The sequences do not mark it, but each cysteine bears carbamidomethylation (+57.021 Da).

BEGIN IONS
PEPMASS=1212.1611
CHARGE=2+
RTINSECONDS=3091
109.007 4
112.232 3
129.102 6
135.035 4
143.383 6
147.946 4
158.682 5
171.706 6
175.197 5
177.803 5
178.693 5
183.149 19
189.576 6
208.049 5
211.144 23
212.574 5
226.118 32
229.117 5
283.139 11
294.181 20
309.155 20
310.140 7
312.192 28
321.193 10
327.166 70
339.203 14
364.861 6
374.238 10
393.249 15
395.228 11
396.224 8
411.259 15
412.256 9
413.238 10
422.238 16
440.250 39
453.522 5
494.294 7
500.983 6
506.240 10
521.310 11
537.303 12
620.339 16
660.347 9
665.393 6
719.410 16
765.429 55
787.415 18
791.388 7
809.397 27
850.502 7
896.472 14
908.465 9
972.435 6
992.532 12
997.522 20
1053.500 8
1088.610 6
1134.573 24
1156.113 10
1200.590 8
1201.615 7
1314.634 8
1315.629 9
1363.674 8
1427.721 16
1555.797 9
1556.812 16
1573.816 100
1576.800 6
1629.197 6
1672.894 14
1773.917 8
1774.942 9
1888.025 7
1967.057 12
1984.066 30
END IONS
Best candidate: IPQTPLTVPLTQHTMPFFNIK (very high)
Mods: none | Formula: C114H179N27O29S | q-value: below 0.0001 | Observed mass: 2422.308 Da
Identified fragments:
374.24	y3
521.31	y4
765.43	y6
896.47	y7
997.52	y8
1134.57	y9
1363.67	y11
1573.82	y13
787.42	y13 2+
1672.89	y14
1773.92	y15
1984.07	y17
992.53	y17 2+
211.14	b2
339.20	b3
440.25	b4
537.30	b5
850.50	b8
129.10	y1-H2O
1555.80	y13-H2O
1556.81	y13-NH3
1967.06	y17-NH3
321.19	b3-H2O
422.24	b4-H2O
183.15	a2
412.26	a4
226.12	int PQ
294.18	int TPL-H2O
309.16	int PQT-H2O
312.19	int TPL
327.17	int PQT
411.26	int PLTV
413.24	int TPLT
506.24	int PFFN

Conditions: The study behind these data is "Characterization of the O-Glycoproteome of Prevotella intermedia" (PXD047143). The biological source of the sample is Prevotella intermedia ATCC 25611 = DSM 20706. Experimental condition: strain: ATCC 25611. The proteins had been digested by trypsin. Spectrometer: Orbitrap Fusion Lumos.